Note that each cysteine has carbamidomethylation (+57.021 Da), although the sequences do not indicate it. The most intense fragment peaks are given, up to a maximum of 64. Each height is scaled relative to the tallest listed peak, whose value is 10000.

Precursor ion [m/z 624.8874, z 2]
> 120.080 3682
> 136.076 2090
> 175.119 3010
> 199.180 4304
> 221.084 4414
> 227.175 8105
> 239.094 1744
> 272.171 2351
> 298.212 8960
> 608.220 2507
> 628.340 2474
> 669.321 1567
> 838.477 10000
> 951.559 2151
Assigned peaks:
y_6 628.340
y_8 +PL 838.477
y_9 +L 951.559
b_2 +LL 227.175
b_3 +A 298.212
a_2 199.180
Best match: LLALPLPEGVRA, good, 90%
Modifications: none | Molecular formula: C58H101N15O15 | Error: +0.1 ppm | Share of listed intensity explained: 63% | Backbone bonds with an ion: 4 of 11 | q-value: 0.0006 | Precursor neutral mass: 1247.760 Da

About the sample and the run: Protein cleavage by trypsin. Spectrometer: Orbitrap Astral.